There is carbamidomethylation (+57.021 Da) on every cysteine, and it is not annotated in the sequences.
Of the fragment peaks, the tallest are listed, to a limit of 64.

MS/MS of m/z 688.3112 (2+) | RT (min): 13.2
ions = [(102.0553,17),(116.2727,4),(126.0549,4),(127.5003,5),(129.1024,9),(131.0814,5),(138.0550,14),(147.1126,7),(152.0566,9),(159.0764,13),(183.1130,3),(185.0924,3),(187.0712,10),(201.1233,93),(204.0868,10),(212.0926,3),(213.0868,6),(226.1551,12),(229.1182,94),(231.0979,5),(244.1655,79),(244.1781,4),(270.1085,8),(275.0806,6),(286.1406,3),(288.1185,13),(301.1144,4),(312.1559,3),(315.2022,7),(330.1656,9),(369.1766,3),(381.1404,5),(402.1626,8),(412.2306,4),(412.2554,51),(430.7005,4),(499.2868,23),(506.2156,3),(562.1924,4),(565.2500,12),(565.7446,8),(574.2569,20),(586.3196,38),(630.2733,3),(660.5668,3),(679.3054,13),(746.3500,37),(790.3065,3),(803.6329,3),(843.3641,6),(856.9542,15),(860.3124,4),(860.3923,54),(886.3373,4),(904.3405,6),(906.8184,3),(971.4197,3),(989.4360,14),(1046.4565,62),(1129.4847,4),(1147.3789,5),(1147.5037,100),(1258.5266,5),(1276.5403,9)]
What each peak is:
* 102.06 = immonium E
* 129.10 = y1-H2O
* 131.08 = internal-TG-CO
* 147.11 = y1
* 159.08 = internal-TG
* 185.09 = internal-SP
* 187.07 = internal-GE
* 201.12 = a2
* 213.09 = internal-ET-H2O
* 226.16 = y2-H2O
* 229.12 = b2
* 231.10 = internal-ET
* 244.17 = y2
* 270.11 = internal-ETG-H2O
* 275.08 = internal-NC
* 288.12 = internal-ETG
* 301.11 = internal-GEN
* 312.16 = b3-H2O
* 315.20 = y3
* 330.17 = b3
* 369.18 = b4-H2O
* 402.16 = internal-TGEN
* 412.26 = y4
* 430.70 = y8²⁺
* 499.29 = y5
* 565.25 = y11-H2O²⁺
* 565.74 = y11-NH3²⁺
* 574.26 = y11²⁺
* 586.32 = y6
* 630.27 = b6
* 679.31 = precursor-H2O²⁺
* 746.35 = y7
* 790.31 = b7
* 843.36 = y8-NH3
* 860.31 = b8-NH3
* 860.39 = y8
* 971.42 = y9-H2O
* 989.44 = y9
* 1046.46 = y10
* 1129.48 = y11-H2O
* 1147.50 = y11
* 1258.53 = y12-H2O
* 1276.54 = y12
Call: VETGENCSSPAPK
P(correct): 99%
Other contenders: none in contention
Mass error: -0.5 ppm
Bonds covered: 12 of 12
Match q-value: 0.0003
Order not shown by the fragments: none

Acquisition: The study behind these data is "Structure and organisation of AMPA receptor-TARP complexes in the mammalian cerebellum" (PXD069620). The sample under study is from Sus scrofa domesticus. The sample: material: cerebellar synaptosome AMPA receptor complexes; treatment: GluA4 nanobody (Nb74) pull-down. Cleaved with trypsin. MS/MS on Q Exactive Plus, fragmentation by HCD.